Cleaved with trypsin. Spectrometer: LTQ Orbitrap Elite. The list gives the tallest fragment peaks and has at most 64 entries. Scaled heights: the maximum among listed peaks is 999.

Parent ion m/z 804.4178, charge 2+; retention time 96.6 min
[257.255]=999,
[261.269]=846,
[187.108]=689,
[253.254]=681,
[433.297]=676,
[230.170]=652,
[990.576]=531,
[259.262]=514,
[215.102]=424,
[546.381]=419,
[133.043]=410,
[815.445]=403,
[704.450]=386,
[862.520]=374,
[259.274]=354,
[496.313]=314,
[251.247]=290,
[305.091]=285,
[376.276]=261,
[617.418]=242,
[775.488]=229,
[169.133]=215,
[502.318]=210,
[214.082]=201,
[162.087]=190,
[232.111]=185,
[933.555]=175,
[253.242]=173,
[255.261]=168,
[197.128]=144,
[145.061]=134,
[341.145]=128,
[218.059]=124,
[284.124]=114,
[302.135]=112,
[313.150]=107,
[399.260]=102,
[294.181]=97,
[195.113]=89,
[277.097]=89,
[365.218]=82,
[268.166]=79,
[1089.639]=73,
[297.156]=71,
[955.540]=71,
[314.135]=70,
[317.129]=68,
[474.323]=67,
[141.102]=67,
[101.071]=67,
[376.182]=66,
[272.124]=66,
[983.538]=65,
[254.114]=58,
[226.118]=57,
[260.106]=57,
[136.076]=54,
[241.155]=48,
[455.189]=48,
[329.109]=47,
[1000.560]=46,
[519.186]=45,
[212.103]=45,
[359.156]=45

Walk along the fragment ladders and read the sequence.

The neutral mass calculated from the precursor m/z 804.4178 and charge 2+ is 1606.821 Da.

Here is the y series, read from the C-terminus and starting from water plus a proton (19.018):
y1 376.276: +357.258 = K(+229.16)
y2 433.297: +57.021 = G
y3 546.381: +113.084 = L/I
y4 617.418: +71.037 = A
y5 704.450: +87.032 = S
y6 775.488: +71.038 = A
y7 862.520: +87.032 = S
y8 933.555: +71.035 = A
y9 990.576: +57.021 = G
y10 1089.639: +99.063 = V
Gap between the last y ion and the whole peptide (MH+): 518.19 = a stretch of undetermined residues

b fragments, read from the N-terminus, starting with one proton (1.007):
b2 215.102: +214.095 = a gap that could be D + V
b3 302.135: +87.033 = S
b4 359.156: +57.021 = G
b5 519.186: +160.030 = C(+57.02)

Result: <gap 214.095>SGC(+57.02)VGASASALGK(+229.16), incomplete where a mass is shown. Any L could be I.

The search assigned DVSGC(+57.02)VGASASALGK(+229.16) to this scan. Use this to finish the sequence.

DV weighs 214.095, for the gap of 214.095.
The peptide's calculated mass is 1606.819 Da.

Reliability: 0.99
Assignments:
y(1)+ 376.276
y(2)+ 433.297
y(3)+ 546.381
y(4)+ 617.418
y(5)+ 704.450
y(6)+ 775.488
y(7)+ 862.520
y(8)+ 933.555
y(9)+ 990.576
y(10)+ 1089.639
b(2)+ 215.102
b(3)+ 302.135
b(4)+ 359.156
b(5)+ 519.186
b(3)-H2O+ 284.124
b(4)-H2O+ 341.145
a(2)+ 187.108
int SGC(+57.02) 305.091
int GC(+57.02)V 317.129
imm. C(cam) 133.043
whole tag 230.170